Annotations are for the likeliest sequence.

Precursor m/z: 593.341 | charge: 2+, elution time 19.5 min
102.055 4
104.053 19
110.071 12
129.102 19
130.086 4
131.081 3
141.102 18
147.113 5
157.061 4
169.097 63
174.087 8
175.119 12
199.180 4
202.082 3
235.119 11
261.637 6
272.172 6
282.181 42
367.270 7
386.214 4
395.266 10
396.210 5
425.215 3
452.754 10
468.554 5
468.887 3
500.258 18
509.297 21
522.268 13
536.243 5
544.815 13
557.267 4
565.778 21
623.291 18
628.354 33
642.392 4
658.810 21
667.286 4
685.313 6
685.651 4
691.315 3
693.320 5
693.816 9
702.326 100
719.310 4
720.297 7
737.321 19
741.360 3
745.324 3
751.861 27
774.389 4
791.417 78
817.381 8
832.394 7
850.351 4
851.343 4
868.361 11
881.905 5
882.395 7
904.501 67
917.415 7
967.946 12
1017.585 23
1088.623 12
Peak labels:
- 175.119: y1 +R
- 272.172: y2 +P
- 386.214: y3 +N
- 500.258: y4 +N
- 628.354: y5 +K
- 791.417: y6 +Y
- 396.210: y6(2+)
- 904.501: y7 +L
- 452.754: y7(2+)
- 1017.585: y8 +I
- 509.297: y8(2+)
- 1088.623: y9 +A
- 544.815: y9(2+)
- 169.097: b2 +PA
- 282.181: b3 +I
- 395.266: b4 +L
- 774.389: y6-NH3
- 141.102: a2
- 367.270: a4
Top hit: PAILYKNNPR - 0.99
Modified residues: none; Monoisotopic mass: 1184.6666 Da; Explained intensity: 49%; Cleavages seen: 9 of 9; Source protein: Peptidase M16 domain protein (Amuc_0576, B2UPD6); Position in protein: 640-649; Organism: Akkermansia muciniphila; Order not fixed by the main ion series: none

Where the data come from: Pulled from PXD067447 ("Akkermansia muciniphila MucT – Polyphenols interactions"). The sample comes from Akkermansia muciniphila ATCC BAA-835. Sample details: strain: MucT (ATCC BAA-835); material: cells; medium: basal medium; treatment: vehicle control; time: 21 h. The digesting enzyme was trypsin. Setup: Orbitrap Exploris 480, HCD.